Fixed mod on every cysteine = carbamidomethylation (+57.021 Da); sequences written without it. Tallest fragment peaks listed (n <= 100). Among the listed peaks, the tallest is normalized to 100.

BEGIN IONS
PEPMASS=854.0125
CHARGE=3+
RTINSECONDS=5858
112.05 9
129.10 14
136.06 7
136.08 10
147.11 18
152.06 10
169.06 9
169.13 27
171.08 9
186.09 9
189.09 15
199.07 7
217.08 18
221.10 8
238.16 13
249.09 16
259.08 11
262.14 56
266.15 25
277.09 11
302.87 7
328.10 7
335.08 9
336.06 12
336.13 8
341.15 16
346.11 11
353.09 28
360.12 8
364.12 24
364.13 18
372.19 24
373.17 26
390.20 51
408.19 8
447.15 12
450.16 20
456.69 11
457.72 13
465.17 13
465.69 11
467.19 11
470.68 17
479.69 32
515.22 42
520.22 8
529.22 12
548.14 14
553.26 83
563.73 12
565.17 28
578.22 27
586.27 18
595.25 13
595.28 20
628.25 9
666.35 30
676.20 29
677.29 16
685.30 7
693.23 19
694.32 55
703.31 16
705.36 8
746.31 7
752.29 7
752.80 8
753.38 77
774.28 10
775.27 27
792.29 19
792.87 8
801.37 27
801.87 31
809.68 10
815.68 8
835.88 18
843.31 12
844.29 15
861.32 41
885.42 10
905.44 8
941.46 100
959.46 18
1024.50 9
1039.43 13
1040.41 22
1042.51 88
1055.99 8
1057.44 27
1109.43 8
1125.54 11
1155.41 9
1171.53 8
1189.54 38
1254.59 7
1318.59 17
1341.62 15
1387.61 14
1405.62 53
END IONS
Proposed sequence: QGS[Phospho]PDQVS[Phospho]PVSEM[Oxidation]TSTSLYQDK
Probability correct: 99%
Elemental formula: C99H160N26O47P2S
Precursor error: +1.2 ppm
Explained intensity: 73%
Bonds covered: 17 of 21
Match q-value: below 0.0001
Protein: Microtubule-associated protein 1B (MAP1B, P46821)
Protein's organism: Homo sapiens
Stretches of unproven order: Q1-G2, P4-D5, P9-V10, S15-T16
Marked peaks: 147.11 (y1); 262.14 (y2); 390.20 (y3); 553.26 (y4); 666.35 (y5); 753.38 (y6); 941.46 (y8); 1042.51 (y9); 1189.54 (y10); 595.28 (y10 2+); 1318.59 (y11); 1405.62 (y12); 703.31 (y12 2+); 801.37 (y14 2+); 186.09 (b2); 353.09 (b3); 565.17 (b5); 693.23 (b6); 792.29 (b7); 1155.41 (b10); 129.10 (y1-H2O); 372.19 (y3-H2O); 373.17 (y3-NH3); 1024.50 (y9-H2O); 1125.54 (y10-CH4SO); 1171.53 (y10-H2O); 586.27 (y10-H2O 2+); 1254.59 (y11-CH4SO); 1341.62 (y12-CH4SO); 1387.61 (y12-H2O); 835.88 (y15-H3PO4 2+); 885.42 (y16-H3PO4 2+); 169.06 (b2-NH3); 335.08 (b3-H2O); 336.06 (b3-NH3); 467.19 (b5-H3PO4); 548.14 (b5-NH3); 595.25 (b6-H3PO4); 676.20 (b6-NH3); 694.32 (b7-H3PO4); 774.28 (b7-H2O); 775.27 (b7-NH3); 861.32 (b8-H3PO4); 1057.44 (b10-H3PO4); 171.08 (int(TS-H2O)); 189.09 (int(TS)); 199.07 (int(SE-H2O)); 217.08 (int(SE)); 221.10 (int(M[Oxidation]T-CO)); 249.09 (int(M[Oxidation]T)); 259.08 (int(EM[Oxidation]-H2O)); 277.09 (int(EM[Oxidation])); 341.15 (int(PDQ)); 346.11 (int(SEM[Oxidation]-H2O)); 364.12 (int(SEM[Oxidation])); 364.13 (int(VS[Phospho]P)); 465.17 (int(SEM[Oxidation]T)); 136.08 (imm. Y); 801.87 (y14 2+ iso1)

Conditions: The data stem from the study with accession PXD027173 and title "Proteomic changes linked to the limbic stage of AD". The sample is from Homo sapiens. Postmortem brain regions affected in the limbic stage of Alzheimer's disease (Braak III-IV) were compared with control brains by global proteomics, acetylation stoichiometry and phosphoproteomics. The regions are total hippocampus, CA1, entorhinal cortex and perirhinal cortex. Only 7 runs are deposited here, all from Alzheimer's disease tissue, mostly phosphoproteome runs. Conditions of this sample: material: brain tissue, entorhinal cortex; clinical group: Alzheimer's disease (Braak stage III-IV); extract: Fe(III)-IMAC phosphopeptide enrichment. The sample was digested using trypsin. Fragmentation: HCD; instrument: Q Exactive HF.